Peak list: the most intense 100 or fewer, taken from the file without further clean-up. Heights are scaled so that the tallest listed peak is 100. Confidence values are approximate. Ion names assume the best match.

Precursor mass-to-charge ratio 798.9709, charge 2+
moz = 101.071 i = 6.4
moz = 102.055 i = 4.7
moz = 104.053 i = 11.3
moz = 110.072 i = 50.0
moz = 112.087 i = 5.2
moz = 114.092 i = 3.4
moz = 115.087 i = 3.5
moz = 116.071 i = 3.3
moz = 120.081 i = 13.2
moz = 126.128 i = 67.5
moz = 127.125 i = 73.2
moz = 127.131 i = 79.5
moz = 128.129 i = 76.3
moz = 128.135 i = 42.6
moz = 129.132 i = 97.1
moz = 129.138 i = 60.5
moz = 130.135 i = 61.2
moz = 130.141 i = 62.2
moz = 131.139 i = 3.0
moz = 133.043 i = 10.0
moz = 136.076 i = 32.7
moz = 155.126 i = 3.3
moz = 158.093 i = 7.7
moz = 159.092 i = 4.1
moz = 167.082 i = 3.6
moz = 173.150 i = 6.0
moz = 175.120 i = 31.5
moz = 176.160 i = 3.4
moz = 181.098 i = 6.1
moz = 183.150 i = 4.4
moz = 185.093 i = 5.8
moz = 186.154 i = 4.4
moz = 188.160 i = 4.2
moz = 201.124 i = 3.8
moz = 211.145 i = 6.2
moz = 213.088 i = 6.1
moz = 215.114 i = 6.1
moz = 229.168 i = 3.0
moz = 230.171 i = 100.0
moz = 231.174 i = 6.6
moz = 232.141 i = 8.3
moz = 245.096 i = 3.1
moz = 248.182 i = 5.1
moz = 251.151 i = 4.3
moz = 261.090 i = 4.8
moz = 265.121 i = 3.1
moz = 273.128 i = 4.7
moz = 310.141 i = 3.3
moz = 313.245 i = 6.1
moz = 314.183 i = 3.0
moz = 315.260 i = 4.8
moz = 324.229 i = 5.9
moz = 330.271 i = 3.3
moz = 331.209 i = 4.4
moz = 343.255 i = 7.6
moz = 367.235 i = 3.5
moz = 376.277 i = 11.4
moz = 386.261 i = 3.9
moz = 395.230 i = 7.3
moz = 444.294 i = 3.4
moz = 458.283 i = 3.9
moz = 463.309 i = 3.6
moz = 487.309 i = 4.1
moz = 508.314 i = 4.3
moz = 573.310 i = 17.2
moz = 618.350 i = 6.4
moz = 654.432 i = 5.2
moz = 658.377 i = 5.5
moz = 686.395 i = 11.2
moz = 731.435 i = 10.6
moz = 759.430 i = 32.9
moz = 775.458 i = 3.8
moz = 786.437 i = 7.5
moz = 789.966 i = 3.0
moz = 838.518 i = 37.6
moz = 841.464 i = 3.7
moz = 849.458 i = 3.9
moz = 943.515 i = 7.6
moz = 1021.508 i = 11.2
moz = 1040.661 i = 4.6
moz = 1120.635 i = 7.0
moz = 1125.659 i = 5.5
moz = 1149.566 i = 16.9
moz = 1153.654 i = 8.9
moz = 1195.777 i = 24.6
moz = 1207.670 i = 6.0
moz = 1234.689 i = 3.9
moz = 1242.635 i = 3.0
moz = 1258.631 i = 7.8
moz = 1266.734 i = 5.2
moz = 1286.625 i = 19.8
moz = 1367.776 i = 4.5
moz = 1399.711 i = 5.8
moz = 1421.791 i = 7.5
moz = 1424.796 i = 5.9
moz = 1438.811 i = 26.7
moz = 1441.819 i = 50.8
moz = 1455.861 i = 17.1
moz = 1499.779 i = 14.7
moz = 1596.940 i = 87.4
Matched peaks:
y1 +R 175.12
y2 +G 232.14
y3 +V 331.21
y4 +L 444.29
y6 +PL 654.43
y8 +PS 838.52
y9 +K[TMT6plex] 1195.78
y11 +ME 1455.86
b2 +[Acetyl]-VM 273.13
b4 +EK[TMT6plex] 759.43
b6 +PS 943.52
b8 +PL 1153.65
b9 +L 1266.73
y1-NH3 158.09
y2-NH3 215.11
y3-NH3 314.18
a1 114.09
a4 731.44
a8 1125.66
precursor-H2O 2+ 789.97
precursor 1596.94
int(PLL) 324.23
int(PSPL) 395.23
int(PSPLL) 508.31
int(MEK[TMT6plex]) 618.35
immonium E 102.06
immonium M 104.05
immonium R-NH3 112.09
tag ion 230.17
reporter 126.13
reporter 127.13
reporter 127.13
reporter 128.13
reporter 128.14
reporter 129.13
reporter 129.14
reporter 130.14
reporter 130.14
reporter 131.14
tag ion isotope 231.17
Top candidate: [Acetyl]-VMEK[TMT6plex]PSPLLVGR (confidence 99%)
Theoretical neutral mass: 1595.9272 Da | Precursor mass error: +0.0 ppm | Share of listed intensity explained: 68% | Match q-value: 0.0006

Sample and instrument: The biological source of the sample is Homo sapiens. Experimental condition: strain: iPSC line with NKX2-1 GFP and SFTPC tdTomato reporters; material: iPSC-derived alveolar epithelial type 2 cells; genotype: doxycycline-inducible KRAS G12D in AAVS1; extract: whole proteome; tmt mix: doxycycline vs vehicle. Digestion was done with trypsin. Instrument = Q Exactive HF-X. Note that fragments of known charge are reported as if singly charged.